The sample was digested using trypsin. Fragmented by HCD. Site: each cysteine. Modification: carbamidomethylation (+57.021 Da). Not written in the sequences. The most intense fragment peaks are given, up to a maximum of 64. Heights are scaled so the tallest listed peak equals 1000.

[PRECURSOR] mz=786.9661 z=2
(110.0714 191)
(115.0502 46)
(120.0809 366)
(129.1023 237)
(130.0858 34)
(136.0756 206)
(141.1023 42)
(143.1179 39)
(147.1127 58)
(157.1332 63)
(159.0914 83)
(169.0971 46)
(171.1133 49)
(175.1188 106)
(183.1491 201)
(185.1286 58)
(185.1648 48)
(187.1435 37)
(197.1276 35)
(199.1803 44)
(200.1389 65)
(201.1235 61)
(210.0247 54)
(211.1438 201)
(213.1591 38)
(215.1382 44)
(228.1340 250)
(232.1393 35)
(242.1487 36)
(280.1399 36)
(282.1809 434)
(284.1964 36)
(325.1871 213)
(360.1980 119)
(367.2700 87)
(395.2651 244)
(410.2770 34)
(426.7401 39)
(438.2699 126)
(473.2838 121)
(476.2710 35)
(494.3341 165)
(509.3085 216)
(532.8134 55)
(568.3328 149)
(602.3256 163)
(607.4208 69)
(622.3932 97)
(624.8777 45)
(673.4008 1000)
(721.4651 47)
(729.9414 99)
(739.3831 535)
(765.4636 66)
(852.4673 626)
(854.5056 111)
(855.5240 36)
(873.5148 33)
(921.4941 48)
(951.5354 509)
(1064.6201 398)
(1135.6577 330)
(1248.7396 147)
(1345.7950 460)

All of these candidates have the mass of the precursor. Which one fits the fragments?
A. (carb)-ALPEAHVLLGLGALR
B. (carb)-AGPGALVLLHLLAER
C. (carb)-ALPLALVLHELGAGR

Choose C, (carb)-ALPLALVLHELGAGR.

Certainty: 0.99
Assignments:
- immonium H, 110.0714
- b1, 115.0502
- internal-LG-28, 143.1179
- internal-LA-28, 157.1332
- internal-LG, 171.1133
- y1, 175.1188
- internal-LP-28, 183.1491
- internal-LA, 185.1286
- internal-LV-28, 185.1648
- a2, 200.1389
- internal-LP, 211.1438
- internal-LV, 213.1591
- b2, 228.1340
- y2, 232.1393
- internal-LGA, 242.1487
- internal-PLA, 282.1809
- internal-ALV, 284.1964
- b3, 325.1871
- y4, 360.1980
- internal-LPLA, 395.2651
- a4, 410.2770
- y8^2, 426.7401
- b4, 438.2699
- y5, 473.2838
- y9^2, 476.2710
- internal-PLALV, 494.3341
- b5, 509.3085
- y10^2, 532.8134
- y11^2, 568.3328
- y6, 602.3256
- internal-PLALVL, 607.4208
- b6, 622.3932
- y12^2, 624.8777
- y13^2, 673.4008
- b7, 721.4651
- y14^2, 729.9414
- y7, 739.3831
- y8, 852.4673
- y9, 951.5354
- y10, 1064.6201
- y11, 1135.6577
- y12, 1248.7396
- y13, 1345.7950